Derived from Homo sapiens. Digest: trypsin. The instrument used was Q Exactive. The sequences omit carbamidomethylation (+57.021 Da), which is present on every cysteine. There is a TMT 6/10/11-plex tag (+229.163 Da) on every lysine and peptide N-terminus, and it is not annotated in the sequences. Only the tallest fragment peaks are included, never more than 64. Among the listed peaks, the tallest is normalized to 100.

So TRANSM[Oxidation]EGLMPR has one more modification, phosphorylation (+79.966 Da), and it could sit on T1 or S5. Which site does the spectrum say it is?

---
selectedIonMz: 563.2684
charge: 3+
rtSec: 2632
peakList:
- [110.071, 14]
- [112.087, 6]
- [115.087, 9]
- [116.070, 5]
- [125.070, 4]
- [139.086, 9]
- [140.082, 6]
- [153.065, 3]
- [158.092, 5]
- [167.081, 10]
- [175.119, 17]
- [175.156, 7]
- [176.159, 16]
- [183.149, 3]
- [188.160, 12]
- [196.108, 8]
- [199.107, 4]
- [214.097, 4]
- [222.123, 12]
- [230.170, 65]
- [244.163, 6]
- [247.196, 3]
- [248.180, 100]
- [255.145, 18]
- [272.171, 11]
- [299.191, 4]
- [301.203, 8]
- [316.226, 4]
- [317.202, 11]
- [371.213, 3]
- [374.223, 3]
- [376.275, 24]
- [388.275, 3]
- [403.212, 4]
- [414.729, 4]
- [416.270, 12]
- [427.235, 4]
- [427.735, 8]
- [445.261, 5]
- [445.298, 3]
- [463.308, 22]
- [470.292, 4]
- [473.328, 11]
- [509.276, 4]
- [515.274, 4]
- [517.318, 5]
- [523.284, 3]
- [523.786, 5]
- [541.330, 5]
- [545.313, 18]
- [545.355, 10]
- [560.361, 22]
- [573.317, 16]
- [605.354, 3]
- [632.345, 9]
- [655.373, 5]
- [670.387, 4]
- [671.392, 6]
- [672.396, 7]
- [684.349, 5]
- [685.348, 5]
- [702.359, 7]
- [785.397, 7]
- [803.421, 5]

S5 bears the modification, and the peptide is TRANS[Phospho]M[Oxidation]EGLMPR. What is seen for b2^2 at 244.163 and b4 at 672.396 fits S5 and does not fit T1.

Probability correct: 99%
Annotated peaks: 230.17 = intact tag, 255.15 = y2-NH3, 175.12 = y1, 573.32 = y5, 272.17 = y2, 672.40 = b4, 702.36 = y6, 785.40 = y7-CH4SO, 112.09 = R-NH3 immonium, 244.16 = b2^2, 158.09 = y1-NH3, 655.37 = b4-NH3, 541.33 = b3-NH3, 684.35 = y6-H2O, 403.21 = y3, 470.29 = b2-NH3, 371.21 = b5-H3PO4^2